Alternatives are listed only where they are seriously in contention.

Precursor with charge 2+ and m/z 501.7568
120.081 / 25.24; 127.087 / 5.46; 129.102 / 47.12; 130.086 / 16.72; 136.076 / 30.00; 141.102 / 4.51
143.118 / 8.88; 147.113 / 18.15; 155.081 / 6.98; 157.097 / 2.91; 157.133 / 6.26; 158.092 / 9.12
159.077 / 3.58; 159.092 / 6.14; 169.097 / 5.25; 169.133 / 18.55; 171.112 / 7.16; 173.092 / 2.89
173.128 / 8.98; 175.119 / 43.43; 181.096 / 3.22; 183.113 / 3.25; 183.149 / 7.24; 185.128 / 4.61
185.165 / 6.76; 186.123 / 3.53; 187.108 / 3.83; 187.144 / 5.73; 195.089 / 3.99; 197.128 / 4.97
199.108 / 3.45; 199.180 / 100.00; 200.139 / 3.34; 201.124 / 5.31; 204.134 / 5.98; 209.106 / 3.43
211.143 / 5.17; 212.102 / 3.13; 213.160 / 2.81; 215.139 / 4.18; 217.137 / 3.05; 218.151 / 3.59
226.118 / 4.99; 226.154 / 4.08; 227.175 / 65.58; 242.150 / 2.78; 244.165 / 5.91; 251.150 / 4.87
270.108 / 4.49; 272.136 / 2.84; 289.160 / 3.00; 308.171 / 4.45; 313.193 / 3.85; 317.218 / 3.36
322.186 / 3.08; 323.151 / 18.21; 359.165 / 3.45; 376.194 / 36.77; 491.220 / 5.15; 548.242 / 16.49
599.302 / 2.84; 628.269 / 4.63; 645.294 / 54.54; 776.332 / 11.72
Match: ILMPGDSNR (prob. 99%)
Modified residues: none; Formula: C41H71N13O14S; Mass error: +2.6 ppm; Share of listed intensity explained: 53%; Backbone bonds with an ion: 7 of 8; Order not shown by the fragments: none
Marked peaks:
a(2)	199.18
b(2)	227.18
y(6)	645.29
y(1)	175.12
y(3)	376.19
y(6)++	323.15
y(5)	548.24
y(7)	776.33
y(1)-NH3	158.09
internal PG	155.08
internal PG-CO	127.09
y(4)	491.22
y(6)-NH3	628.27
internal PGD	270.11
y(3)-NH3	359.17
y(2)	289.16
y(2)-NH3	272.14

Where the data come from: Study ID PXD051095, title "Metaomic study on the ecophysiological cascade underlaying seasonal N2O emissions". Experimental condition: organism: wastewater treatment plant microbial community; extract: total protein, tryptic peptides. Protease for the digest: trypsin. The instrument was Q Exactive Plus, and the fragmentation method was HCD.